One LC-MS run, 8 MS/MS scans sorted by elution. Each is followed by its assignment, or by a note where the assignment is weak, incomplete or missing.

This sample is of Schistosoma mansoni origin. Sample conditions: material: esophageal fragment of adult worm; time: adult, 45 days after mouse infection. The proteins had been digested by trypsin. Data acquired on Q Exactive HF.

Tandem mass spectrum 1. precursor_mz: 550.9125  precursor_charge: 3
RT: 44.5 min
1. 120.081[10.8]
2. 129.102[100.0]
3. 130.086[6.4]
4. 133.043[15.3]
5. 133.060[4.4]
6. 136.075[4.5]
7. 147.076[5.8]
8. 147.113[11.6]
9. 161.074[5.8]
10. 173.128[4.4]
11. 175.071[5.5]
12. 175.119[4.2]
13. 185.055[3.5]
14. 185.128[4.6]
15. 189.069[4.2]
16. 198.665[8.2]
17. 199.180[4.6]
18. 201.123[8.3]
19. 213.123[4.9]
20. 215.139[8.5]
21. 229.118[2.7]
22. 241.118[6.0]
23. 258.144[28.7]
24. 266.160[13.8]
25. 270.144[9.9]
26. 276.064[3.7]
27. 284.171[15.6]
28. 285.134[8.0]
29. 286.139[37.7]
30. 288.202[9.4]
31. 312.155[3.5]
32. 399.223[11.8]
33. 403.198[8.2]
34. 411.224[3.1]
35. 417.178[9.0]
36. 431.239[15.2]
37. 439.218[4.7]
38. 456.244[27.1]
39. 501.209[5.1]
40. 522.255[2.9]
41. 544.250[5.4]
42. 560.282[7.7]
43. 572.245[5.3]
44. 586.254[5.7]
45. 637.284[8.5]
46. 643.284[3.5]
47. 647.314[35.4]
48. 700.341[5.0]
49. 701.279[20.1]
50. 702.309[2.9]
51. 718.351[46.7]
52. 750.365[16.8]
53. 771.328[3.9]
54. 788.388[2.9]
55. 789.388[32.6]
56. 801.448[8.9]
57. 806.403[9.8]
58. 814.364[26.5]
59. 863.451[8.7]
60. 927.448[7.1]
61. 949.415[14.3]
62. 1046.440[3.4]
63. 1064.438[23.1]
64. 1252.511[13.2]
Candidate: [+57.0215]-VEIGMDC[+57.0215]AASEFHK (prob. 0.70)
Interpreted peaks:
| m/z | ion |
|---|---|
| 129.102 | a_1 |
| 718.351 | y_6 |
| 286.139 | b_2 |
| 647.314 | y_5 |
| 789.388 | y_7 |
| 258.144 | a_2 |
| 456.244 | b_4 |
| 1064.438 | y_9 |
| 284.171 | y_2 |
| 133.043 | imm. C(cam) |
| 431.239 | y_3 |
| 949.415 | y_8 |
| 266.160 | y_2-H2O |
| 1252.511 | y_11 |
| 399.223 | b_3 |
| 147.113 | y_1 |
| 120.081 | imm. F |
| 417.178 | IGMD internal |
| 285.134 | FH internal |
| 560.282 | y_4 |
| 130.086 | y_1-NH3 |
| 161.074 | GM-CO internal |
| 501.209 | SEFH internal |
| 700.341 | y_6-H2O |
| 189.069 | GM internal |
| 276.064 | DC[+57.0215] internal |
| 1046.440 | y_9-H2O |
| 702.309 | b_6 |

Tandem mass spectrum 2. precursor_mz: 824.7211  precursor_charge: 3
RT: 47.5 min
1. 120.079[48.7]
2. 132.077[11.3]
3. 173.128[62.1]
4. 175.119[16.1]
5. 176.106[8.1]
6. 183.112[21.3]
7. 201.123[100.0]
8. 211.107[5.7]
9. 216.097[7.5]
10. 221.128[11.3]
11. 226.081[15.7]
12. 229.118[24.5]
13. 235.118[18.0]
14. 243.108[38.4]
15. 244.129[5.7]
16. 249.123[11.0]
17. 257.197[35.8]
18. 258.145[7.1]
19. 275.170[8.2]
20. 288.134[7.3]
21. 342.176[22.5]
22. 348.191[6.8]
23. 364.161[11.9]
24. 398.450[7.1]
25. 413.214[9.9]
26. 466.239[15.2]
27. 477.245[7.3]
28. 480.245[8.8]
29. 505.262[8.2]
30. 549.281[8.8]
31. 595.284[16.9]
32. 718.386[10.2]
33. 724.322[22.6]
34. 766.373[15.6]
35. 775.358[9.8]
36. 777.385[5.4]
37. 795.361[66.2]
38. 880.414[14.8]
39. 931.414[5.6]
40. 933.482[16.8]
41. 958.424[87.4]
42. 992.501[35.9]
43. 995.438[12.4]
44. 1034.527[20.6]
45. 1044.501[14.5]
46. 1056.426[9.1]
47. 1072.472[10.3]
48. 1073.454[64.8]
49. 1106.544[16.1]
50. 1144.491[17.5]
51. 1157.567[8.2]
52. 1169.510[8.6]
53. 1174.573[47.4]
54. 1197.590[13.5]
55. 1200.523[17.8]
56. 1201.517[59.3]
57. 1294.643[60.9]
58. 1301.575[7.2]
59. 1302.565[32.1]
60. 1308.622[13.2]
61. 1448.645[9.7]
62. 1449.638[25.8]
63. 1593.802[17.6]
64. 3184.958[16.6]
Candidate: EVVEEPHELLQSSN[+0.9840]NFNTEQK (prob. 0.85)
Error: -1.5 ppm
Bonds covered: 7 of 20
Order taken from the database: E1-V2, V3-Q11, F16-N17, T18-E19, Q20-K21
Interpreted peaks:
| m/z | ion |
|---|---|
| 201.123 | a_2 |
| 120.079 | imm. F |
| 229.118 | b_2 |
| 766.373 | y_6 |
| 880.414 | y_7 |
| 1044.501 | b_9-H2O |
| 995.438 | y_8 |
| 364.161 | EPH internal |
| 718.386 | PHELLQ internal |
| 1169.510 | y_10 |
| 505.262 | y_4 |
| 1157.567 | b_10-H2O |
| 275.170 | y_2 |
| 477.245 | PHEL internal |
| 258.145 | y_2-NH3 |
| 211.107 | b_2-H2O |
| 244.129 | y_4-H2O++ |
| 931.414 | b_8-H2O |

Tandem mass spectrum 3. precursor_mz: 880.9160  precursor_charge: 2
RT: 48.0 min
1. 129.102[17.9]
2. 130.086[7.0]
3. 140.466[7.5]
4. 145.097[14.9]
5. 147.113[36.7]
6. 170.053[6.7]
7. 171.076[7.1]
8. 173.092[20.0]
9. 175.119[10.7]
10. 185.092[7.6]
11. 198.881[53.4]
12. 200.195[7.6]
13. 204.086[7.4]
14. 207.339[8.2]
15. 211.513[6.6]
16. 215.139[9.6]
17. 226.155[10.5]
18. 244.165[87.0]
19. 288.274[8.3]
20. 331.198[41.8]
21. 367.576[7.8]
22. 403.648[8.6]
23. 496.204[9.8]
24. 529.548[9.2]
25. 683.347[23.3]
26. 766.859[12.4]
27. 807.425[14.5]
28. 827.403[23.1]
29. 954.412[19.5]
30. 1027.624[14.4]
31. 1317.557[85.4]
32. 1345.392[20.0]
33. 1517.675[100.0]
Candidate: TALTTGSGGADSFEISPK with a sodium ion in place of a proton (+21.982 Da) (unlocalised) (prob. 0.40)
Interpreted peaks:
| m/z | ion |
|---|---|
| 1517.675 | b_16 |
| 244.165 | y_2 |
| 1317.557 | b_14 |
| 331.198 | y_3 |
| 147.113 | y_1 |
| 173.092 | b_2 |
| 954.412 | b_11 |
| 129.102 | y_1-H2O |
| 145.097 | a_2 |
| 807.425 | y_7 |
| 226.155 | y_2-H2O |
| 215.139 | LT internal |
| 185.092 | SP internal |
| 130.086 | y_1-NH3 |

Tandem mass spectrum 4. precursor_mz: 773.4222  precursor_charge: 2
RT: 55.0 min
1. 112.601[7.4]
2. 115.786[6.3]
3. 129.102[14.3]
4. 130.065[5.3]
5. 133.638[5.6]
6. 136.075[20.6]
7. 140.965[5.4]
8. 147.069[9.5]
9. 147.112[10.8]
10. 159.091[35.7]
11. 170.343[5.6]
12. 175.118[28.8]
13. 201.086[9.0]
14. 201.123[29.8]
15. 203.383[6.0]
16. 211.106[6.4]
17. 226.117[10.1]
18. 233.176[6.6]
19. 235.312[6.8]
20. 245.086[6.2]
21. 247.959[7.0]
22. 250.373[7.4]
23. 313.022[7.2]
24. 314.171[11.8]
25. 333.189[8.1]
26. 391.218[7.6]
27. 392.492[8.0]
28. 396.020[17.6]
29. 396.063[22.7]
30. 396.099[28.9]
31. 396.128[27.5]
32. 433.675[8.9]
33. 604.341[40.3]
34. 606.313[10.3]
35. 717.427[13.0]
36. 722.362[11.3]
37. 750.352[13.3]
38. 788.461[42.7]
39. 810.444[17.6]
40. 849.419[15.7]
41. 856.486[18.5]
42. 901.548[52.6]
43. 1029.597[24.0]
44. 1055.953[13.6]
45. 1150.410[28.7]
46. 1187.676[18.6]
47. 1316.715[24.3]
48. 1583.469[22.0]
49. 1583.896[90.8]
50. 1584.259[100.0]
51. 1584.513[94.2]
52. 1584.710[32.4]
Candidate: EVESAQLALGLTGTR isolated at M+1 (prob. 0.90)
Bonds covered: 9 of 14
Order taken from the database: E1-V2, S4-A5, G10-T12, G13-T14
Interpreted peaks:
| m/z | ion |
|---|---|
| 901.548 | y_9 |
| 788.461 | y_8 |
| 604.341 | y_6 |
| 201.123 | a_2 |
| 175.118 | y_1 |
| 1316.715 | y_13 |
| 1029.597 | y_10 |
| 1187.676 | y_12 |
| 717.427 | y_7 |
| 333.189 | y_3 |
| 211.106 | b_2-H2O |

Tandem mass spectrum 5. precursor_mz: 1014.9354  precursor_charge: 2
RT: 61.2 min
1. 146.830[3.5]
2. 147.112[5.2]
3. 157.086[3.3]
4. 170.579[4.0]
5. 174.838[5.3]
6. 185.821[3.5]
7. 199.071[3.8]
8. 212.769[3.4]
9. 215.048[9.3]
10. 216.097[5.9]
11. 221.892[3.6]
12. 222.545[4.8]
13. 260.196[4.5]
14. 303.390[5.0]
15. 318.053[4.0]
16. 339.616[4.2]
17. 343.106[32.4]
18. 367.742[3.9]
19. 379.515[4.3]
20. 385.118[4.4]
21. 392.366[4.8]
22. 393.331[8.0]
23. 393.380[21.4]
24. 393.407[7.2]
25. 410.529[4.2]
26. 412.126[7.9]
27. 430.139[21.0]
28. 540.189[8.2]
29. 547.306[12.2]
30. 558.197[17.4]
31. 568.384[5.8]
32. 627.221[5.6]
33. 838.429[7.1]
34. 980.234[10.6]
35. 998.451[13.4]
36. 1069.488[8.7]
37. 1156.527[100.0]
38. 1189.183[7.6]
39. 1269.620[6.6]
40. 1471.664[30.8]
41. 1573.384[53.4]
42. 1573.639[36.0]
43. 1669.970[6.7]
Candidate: C[+39.9949]AQSQSDISAC[+57.0215]SGFSEALK (prob. 0.75)
Interpreted peaks:
| m/z | ion |
|---|---|
| 1156.527 | y_11 |
| 343.106 | b_3 |
| 1471.664 | y_14 |
| 430.139 | b_4 |
| 558.197 | b_5 |
| 998.451 | y_9 |
| 547.306 | y_5 |
| 215.048 | b_2 |
| 1069.488 | y_10 |
| 540.189 | b_5-H2O |
| 412.126 | b_4-H2O |
| 838.429 | y_8 |
| 1269.620 | y_12 |
| 216.097 | QS internal |
| 627.221 | b_6-H2O |
| 147.112 | y_1 |
| 260.196 | y_2 |

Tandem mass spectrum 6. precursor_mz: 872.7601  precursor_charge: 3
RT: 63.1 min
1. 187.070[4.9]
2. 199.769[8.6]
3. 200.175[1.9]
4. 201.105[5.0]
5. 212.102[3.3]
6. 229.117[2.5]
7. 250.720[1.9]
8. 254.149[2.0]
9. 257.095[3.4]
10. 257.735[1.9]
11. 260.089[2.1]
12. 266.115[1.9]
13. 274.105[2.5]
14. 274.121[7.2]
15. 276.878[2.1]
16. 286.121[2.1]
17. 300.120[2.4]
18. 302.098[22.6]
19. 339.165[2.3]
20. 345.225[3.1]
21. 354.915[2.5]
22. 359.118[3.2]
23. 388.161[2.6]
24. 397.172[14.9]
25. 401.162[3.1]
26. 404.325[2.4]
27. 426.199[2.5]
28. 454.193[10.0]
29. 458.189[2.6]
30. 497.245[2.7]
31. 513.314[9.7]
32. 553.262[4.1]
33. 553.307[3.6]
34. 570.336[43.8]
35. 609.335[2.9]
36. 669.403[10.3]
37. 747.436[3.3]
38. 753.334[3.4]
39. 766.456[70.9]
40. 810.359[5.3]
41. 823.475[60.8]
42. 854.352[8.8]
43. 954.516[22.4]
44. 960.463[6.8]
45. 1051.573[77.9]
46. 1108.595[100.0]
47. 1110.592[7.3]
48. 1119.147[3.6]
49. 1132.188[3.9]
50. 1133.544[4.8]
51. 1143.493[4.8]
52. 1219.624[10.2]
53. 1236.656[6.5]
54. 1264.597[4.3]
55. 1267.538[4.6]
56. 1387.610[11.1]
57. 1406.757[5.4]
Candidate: DGEVGPP[+15.9949]GEP[+15.9949]GSVGLQGPMGPVGPAGLR (prob. 0.65); alternatively DGEVGP[+15.9949]PGEP[+15.9949]GSVGLQGPMGPVGPAGLR (prob. 0.05)
Too few site-determining ions to place the modification firmly.
Interpreted peaks for the leading candidate:
| m/z | ion |
|---|---|
| 1108.595 | y_12 |
| 1051.573 | y_11 |
| 766.456 | y_8 |
| 823.475 | y_9 |
| 570.336 | y_6 |
| 302.098 | b_3 |
| 954.516 | y_10 |
| 397.172 | PP[+15.9949]GE internal |
| 669.403 | y_7 |
| 1219.624 | y_13-NH3 |
| 513.314 | y_5 |
| 854.352 | b_9 |
| 1236.656 | y_13 |
| 1406.757 | y_15 |
| 187.070 | GE internal |
| 1267.538 | b_14 |
| 553.307 | y_6-NH3 |
| 401.162 | b_4 |
| 345.225 | y_3 |
| 458.189 | b_5 |
| 274.105 | a_3 |
| 229.117 | EV internal |
| 300.120 | P[+15.9949]GE internal |
| 286.121 | GPM internal |
| 254.149 | VGP internal |

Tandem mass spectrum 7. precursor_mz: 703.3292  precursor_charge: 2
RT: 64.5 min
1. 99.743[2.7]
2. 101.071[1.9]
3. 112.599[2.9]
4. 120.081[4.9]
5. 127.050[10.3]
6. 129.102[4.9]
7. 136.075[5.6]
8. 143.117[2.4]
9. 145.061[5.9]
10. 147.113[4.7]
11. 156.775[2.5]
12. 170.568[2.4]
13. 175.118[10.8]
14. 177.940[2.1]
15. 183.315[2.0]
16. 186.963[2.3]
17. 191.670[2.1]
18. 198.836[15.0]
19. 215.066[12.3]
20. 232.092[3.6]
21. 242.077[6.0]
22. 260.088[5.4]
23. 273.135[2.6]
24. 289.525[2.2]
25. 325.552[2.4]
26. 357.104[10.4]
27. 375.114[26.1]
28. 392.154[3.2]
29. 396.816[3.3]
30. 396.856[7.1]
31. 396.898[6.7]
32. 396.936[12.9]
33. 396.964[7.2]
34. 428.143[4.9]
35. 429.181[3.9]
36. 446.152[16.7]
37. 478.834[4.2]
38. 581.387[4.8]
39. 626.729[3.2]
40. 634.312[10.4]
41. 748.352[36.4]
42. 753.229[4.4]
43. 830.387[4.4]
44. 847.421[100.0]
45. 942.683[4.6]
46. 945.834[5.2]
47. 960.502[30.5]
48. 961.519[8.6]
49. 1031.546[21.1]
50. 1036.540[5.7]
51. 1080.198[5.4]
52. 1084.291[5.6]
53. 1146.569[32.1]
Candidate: [+57.0215]-DSDAIVNWC[+57.0215]LR (prob. 0.65)
Interpreted peaks:
| m/z | ion |
|---|---|
| 847.421 | y_6 |
| 748.352 | y_5 |
| 1146.569 | y_9 |
| 960.502 | y_7 |
| 375.114 | b_3 |
| 1031.546 | y_8 |
| 446.152 | b_4 |
| 175.118 | y_1 |
| 357.104 | b_3-H2O |
| 634.312 | y_4 |
| 242.077 | b_2-H2O |
| 145.061 | a_1 |
| 260.088 | b_2 |
| 428.143 | b_4-H2O |
| 830.387 | y_6-NH3 |
| 232.092 | a_2 |

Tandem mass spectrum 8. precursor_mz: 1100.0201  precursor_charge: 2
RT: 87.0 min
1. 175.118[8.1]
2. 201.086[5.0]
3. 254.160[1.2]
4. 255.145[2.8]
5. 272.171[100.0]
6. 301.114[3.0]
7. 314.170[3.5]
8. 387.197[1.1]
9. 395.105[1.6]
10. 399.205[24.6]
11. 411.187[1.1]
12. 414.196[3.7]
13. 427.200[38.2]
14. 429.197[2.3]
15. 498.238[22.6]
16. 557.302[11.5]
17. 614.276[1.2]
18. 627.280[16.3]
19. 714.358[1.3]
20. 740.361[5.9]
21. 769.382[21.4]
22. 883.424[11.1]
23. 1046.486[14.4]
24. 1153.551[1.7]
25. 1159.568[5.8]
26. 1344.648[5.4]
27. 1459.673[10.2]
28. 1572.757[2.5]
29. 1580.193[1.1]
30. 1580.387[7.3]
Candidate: C[+39.9949]IGIAEIDGQIYNPDGIDPR (prob. 0.70)
Interpreted peaks:
| m/z | ion |
|---|---|
| 272.171 | y_2 |
| 427.200 | b_4 |
| 399.205 | a_4 |
| 498.238 | b_5 |
| 769.382 | y_7 |
| 627.280 | b_6 |
| 1046.486 | y_9 |
| 557.302 | y_5 |
| 883.424 | y_8 |
| 1459.673 | y_13 |
| 175.118 | y_1 |
| 740.361 | b_7 |
| 1159.568 | y_10 |
| 1344.648 | y_12 |
| 201.086 | AE internal |
| 414.196 | IDGQ internal |
| 314.170 | IAE internal |
| 301.114 | DGQ internal |
| 255.145 | y_2-NH3 |
| 1572.757 | y_14 |
| 429.197 | AEID internal |
| 1153.551 | b_11 |
| 254.160 | y_2-H2O |
| 387.197 | y_3 |